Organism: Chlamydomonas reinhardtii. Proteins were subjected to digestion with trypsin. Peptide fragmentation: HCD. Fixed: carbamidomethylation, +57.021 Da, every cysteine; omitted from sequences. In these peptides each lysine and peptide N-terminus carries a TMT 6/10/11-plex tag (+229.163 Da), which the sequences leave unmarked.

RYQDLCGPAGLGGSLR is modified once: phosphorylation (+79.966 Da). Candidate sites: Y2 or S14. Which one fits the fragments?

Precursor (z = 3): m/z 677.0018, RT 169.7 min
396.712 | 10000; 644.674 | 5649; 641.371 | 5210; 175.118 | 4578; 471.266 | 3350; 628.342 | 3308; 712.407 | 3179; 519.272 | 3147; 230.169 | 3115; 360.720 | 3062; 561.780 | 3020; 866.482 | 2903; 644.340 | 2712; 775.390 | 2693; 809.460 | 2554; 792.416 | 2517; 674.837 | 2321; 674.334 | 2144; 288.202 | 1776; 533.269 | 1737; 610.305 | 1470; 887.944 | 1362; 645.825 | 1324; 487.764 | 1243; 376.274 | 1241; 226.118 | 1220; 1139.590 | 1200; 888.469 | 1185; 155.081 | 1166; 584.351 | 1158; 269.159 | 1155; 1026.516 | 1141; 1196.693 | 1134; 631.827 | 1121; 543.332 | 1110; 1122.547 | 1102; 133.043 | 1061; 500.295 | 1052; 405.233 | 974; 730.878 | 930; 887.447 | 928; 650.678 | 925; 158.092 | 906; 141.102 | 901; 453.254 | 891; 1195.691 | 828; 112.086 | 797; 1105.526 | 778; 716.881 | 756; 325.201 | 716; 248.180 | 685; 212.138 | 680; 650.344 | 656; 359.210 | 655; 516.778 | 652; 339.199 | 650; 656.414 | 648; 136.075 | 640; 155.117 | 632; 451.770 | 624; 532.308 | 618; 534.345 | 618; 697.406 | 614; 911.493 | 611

Assigned site S14: RYQDLCGPAGLGGS[Phospho]LR. ion(s): b4++ at 396.712, b7++ at 561.780 and b4 at 792.416 | fits: S14 | does not fit: Y2.

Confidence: 99%
Assigned peaks: 112.086 Imm-R-NH3, 133.043 Imm-C(cam), 136.075 Imm-Y, 155.081 int. GP, 158.092 y1-NH3, 175.118 y1, 226.118 int. GPA, 230.169 tag ion, 288.202 y2, 339.199 b3++, 396.712 b4++, 405.233 y9-H3PO4++, 453.254 b5++, 471.266 y5-H3PO4, 532.308 b2-NH3, 533.269 b6++, 561.780 b7++, 584.351 y6-H3PO4, 610.305 b8++, 641.371 y7-H3PO4, 644.340 p-H3PO4+++, 644.674 p-H3PO4+++ M+1, 645.825 b9++, 674.334 b10++, 674.837 b10++ M+1, 712.407 y8-H3PO4, 730.878 b11++, 775.390 b4-NH3, 792.416 b4, 809.460 y9-H3PO4, 866.482 y10-H3PO4, 888.469 b5-NH3, 1026.516 y11-H3PO4, 1105.526 b7-NH3, 1122.547 b7, 1139.590 y12-H3PO4
Another precursor seems to contribute: ELALYSAK (2+), giving 376.274 y1, 534.345 y3, 543.332 b3, 656.414 b4, 697.406 y4